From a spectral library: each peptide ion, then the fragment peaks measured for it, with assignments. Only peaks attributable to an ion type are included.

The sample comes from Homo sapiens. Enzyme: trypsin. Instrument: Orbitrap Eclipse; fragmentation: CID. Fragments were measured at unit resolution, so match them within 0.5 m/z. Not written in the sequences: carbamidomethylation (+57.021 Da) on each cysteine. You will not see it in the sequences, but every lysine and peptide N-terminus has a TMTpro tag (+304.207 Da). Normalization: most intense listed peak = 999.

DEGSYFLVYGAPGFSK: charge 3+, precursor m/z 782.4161
420.39 305 b1 or y5 2+
451.29 125 y1
452.20 34 y1 isotope
484.36 35 y7 2+
538.38 281 y2
539.35 56 y2 isotope
558.90 82 b7 2+
608.44 278 b8 2+
685.45 88 y3
686.47 31 y3 isotope
690.02 151 b9 2+
718.56 629 b10 2+
742.46 55 y4
754.11 999 b11 2+
838.56 39 b5-H2O
839.55 652 y5
840.56 206 y5 isotope
904.63 318 b14 2+
948.16 87 b15 2+
967.55 80 y7
968.54 28 y7 isotope
1130.63 28 y8
1215.68 53 b8
1506.78 185 b11
1507.73 121 b11 isotope
Confidence in the match: confident, 99%